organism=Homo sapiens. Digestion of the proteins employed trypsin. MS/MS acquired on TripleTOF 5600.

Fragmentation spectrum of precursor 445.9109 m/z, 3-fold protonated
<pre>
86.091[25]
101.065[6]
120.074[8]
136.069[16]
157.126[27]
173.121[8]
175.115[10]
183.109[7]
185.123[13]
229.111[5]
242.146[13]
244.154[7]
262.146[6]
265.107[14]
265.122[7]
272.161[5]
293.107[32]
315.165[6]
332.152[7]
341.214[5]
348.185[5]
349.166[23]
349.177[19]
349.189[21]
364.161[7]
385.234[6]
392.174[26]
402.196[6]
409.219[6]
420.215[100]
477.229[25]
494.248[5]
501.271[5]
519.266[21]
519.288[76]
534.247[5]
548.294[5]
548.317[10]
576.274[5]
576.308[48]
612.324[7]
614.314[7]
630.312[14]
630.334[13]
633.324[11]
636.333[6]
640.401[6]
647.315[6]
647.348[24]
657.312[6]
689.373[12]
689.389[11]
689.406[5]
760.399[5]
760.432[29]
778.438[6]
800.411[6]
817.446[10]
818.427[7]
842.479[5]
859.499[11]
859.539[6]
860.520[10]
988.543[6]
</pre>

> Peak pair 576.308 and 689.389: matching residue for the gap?
Peak-to-peak difference 113.081; matches leucine or isoleucine (L/I), residue mass 113.084.

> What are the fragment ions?
349.189 [y3]; 420.215 [y4]; 519.288 [y5]; 647.348 [y6]; 760.432 [y7]; 859.499 [y8]; 988.543 [y9]; 477.229 [b4]; 576.308 [b5]; 689.389 [b6]; 817.446 [b7]; 332.152 [y3-17]; 630.312 [y6-17]; 842.479 [y8-17]; 800.411 [b7-17]

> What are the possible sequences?
1) AIYEVLQVASSR - very high

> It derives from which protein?
DNA (cytosine-5)-methyltransferase 3A (DNMT3A, Q9Y6K1), residues 368 to 379.